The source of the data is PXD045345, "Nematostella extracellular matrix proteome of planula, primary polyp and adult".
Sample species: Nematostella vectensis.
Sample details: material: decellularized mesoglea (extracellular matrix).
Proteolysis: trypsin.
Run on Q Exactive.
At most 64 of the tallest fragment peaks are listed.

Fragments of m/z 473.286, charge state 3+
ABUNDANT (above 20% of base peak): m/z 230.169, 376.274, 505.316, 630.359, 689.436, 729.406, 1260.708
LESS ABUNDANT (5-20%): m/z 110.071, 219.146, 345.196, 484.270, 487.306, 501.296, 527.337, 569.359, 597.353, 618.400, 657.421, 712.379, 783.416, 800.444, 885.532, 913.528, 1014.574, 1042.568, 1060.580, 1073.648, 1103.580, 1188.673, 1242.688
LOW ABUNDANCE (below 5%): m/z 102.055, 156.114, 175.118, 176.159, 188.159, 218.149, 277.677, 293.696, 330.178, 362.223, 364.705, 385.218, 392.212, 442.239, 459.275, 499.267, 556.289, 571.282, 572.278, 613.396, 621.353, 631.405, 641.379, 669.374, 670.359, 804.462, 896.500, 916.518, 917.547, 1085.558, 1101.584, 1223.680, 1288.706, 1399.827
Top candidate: [TMT6plex]-DRLADLEK[TMT6plex] - 75%; or [TMT6plex]-DRLDALEK[TMT6plex] - 25%
The peaks leave doubt about the order of one residue pair.
Measured neutral mass: 1416.836 Da
Ions assigned (first sequence): 376.274 [y1], 505.316 [y2], 618.400 [y3], 804.462 [y5], 917.547 [y6], 459.275 [y6++], 1073.648 [y7], 345.196 [b1], 501.296 [b2], 800.444 [b5], 913.528 [b6], 1042.568 [b7], 487.306 [y2-H2O], 484.270 [b2-NH3], 597.353 [b3-NH3], 783.416 [b5-NH3], 392.212 [b5-NH3++], 896.500 [b6-NH3], 885.532 [a6], 1014.574 [a7], 102.055 [Imm-E], 230.169 [whole tag]